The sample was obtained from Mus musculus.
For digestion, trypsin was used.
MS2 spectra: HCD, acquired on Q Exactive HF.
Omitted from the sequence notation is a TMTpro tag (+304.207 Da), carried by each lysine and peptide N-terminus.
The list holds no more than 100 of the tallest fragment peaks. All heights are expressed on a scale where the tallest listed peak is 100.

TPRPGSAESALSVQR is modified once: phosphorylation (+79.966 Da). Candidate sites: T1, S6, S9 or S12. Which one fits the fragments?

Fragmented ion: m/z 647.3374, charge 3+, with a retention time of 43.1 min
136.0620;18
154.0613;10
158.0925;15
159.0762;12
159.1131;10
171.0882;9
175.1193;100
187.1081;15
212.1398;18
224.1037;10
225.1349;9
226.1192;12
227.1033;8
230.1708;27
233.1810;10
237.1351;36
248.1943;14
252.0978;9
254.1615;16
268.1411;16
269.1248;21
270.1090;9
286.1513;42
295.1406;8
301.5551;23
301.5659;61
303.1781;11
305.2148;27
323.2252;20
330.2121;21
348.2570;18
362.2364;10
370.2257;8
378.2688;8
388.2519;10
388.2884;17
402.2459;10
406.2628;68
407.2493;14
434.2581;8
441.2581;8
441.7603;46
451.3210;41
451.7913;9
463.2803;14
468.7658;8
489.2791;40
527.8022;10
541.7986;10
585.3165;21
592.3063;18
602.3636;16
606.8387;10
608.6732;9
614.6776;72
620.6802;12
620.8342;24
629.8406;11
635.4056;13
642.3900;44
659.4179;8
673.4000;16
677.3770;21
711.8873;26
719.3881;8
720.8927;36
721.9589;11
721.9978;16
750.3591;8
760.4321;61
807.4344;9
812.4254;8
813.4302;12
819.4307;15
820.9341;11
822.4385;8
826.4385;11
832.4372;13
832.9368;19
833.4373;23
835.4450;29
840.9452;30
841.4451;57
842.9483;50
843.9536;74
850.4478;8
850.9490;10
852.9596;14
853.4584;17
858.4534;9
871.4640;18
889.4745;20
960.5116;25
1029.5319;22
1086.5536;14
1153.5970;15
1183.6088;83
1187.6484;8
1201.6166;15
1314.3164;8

The fragment evidence, y7 at 760.4321, y8 at 889.4745 and y9 at 960.5116, agrees with S6 but not with S9. S6 accounts for b3(2+) at 330.2121, b1 at 406.2628 and b5(2+) at 407.2493, which T1 cannot do. Localization to S6 is in line with y4 at 489.2791, y7 at 760.4321 and y9 at 960.5116; localization to S12 is not. TPRPGS[+79.9663]AESALSVQR, modified at S6.

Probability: 99%
Interpreted peaks:
- y1, 175.1193
- y2, 303.1781
- y3, 402.2459
- y4, 489.2791
- y5, 602.3636
- y6, 673.4000
- y7, 760.4321
- y8, 889.4745
- y9, 960.5116
- b1, 406.2628
- b3, 659.4179
- b3(2+), 330.2121
- b5(2+), 407.2493
- y1-NH3, 158.0925
- y2-NH3, 286.1513
- y8-H2O, 871.4640
- y10-H3PO4, 1029.5319
- y11-H3PO4, 1086.5536
- y12-H3PO4, 1183.6088
- y12-H3PO4(2+), 592.3063
- b3-NH3, 642.3900
- b4-NH3(2+), 370.2257
- b6-H3PO4(2+), 441.7603
- b8-H3PO4(2+), 541.7986
- b9-H3PO4(2+), 585.3165
- b10-H3PO4(2+), 620.8342
- b11-H3PO4(2+), 677.3770
- b12-H3PO4(2+), 720.8927
- a1, 378.2688
- p-H3PO4(3+), 614.6776
- SA internal, 159.0762
- SV-CO internal, 159.1131
- SV internal, 187.1081
- PR internal, 254.1615
- whole tag, 305.2148